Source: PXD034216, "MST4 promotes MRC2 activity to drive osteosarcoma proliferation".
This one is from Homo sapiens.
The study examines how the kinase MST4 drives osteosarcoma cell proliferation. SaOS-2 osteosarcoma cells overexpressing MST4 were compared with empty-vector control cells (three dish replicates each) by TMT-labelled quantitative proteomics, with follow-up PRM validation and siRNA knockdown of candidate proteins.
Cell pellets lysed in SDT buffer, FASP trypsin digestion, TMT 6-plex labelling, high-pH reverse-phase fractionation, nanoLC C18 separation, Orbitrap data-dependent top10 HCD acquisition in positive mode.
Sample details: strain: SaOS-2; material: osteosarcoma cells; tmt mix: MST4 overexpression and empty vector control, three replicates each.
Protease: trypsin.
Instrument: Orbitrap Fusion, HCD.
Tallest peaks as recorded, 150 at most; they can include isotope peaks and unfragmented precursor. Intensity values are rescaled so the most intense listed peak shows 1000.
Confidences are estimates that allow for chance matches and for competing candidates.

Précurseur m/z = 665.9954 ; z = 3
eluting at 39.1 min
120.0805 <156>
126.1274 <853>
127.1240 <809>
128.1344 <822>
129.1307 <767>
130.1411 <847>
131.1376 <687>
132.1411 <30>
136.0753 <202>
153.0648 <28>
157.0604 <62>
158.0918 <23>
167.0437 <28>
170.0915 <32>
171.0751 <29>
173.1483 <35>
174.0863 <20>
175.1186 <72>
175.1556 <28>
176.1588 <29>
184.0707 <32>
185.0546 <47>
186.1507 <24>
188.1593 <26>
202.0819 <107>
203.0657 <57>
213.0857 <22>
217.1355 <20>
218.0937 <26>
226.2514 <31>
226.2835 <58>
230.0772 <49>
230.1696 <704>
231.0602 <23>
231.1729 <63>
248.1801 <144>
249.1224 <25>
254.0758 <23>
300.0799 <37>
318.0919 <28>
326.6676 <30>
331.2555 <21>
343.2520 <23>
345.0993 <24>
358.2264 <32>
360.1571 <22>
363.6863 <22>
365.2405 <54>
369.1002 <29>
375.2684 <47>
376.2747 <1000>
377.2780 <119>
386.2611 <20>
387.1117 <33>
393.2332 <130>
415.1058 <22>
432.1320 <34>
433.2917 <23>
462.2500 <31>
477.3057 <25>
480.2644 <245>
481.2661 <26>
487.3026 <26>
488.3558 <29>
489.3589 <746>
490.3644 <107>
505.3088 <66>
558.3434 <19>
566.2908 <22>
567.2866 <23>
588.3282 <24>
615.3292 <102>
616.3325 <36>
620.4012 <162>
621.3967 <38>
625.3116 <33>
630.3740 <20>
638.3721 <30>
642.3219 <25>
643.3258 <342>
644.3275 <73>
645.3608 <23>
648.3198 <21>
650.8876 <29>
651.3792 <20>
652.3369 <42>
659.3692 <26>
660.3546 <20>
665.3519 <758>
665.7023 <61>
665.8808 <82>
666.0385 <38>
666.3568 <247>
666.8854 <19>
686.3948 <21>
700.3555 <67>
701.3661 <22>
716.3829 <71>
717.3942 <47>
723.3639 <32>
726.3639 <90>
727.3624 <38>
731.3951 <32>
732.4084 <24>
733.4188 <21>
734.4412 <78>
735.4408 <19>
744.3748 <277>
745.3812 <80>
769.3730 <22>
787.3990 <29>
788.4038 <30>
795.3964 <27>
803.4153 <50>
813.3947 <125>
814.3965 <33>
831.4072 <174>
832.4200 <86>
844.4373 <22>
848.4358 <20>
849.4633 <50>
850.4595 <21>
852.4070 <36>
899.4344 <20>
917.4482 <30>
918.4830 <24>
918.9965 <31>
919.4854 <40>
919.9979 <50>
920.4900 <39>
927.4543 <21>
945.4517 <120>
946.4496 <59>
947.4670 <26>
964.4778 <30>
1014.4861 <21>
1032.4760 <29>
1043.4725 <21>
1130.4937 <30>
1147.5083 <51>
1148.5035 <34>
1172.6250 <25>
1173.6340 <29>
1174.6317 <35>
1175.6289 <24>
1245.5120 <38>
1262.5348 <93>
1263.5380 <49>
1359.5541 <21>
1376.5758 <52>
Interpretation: [TMT6plex]-YSYTSNSDDNMLK[TMT6plex] (prob. 0.99)
Mods: a TMT 6/10/11-plex tag on the N-terminus and a TMT 6/10/11-plex tag on K13
Molecular formula: C80[13C]8H136N18[15N]2O30S
Calculated monoisotopic mass: 1994.9661 Da
Intensity explained: 74%
Bond coverage: 12 of 12
Protein: BTB/POZ domain-containing adapter for CUL3-mediated RhoA degradation protein 3 (KCTD10, Q9H3F6)
Residues: 172-184
Organism: Homo sapiens
Neutral mass: 1994.964 Da
Order taken from the database: none
Identified fragments: 126.1274: tag reporter, 127.1240: tag reporter, 128.1344: tag reporter, 129.1307: tag reporter, 130.1411: tag reporter, 131.1376: tag reporter, 132.1411: tag reporter+i, 136.0753: immonium Y, 174.0863: internal SN-28, 184.0707: internal SN-18, 185.0546: internal SD-18, 202.0819: internal SN, 203.0657: internal SD, 230.0772: internal DN, 230.1696: cleaved tag, 231.0602: internal DD, 231.1729: cleaved tag+i, 300.0799: internal SDD-18, 318.0919: internal SDD, 365.2405: a1, 376.2747: y1, 377.2780: y1+i, 393.2332: b1, 432.1320: internal NSDD, 462.2500: b2-18, 480.2644: b2, 481.2661: b2+i, 489.3589: y2, 490.3644: y2+i, 615.3292: a3, 616.3325: a3+i, 620.4012: y3, 625.3116: b3-18, 643.3258: b3, 644.3275: b3+i, 716.3829: a4, 726.3639: b4-18, 727.3624: b4-18+i, 734.4412: y4, 735.4408: y4+i, 744.3748: b4, 745.3812: b4+i, 803.4153: a5, 813.3947: b5-18, 814.3965: b5-18+i, 831.4072: b5, 849.4633: y5, 850.4595: y5+i, 917.4482: a6, 945.4517: b6, 946.4496: b6+i, 947.4670: y6-17, 1032.4760: b7, 1147.5083: b8, 1148.5035: b8+i, 1245.5120: b9-17, 1262.5348: b9, 1263.5380: b9+i, 1359.5541: b10-17, 1376.5758: b10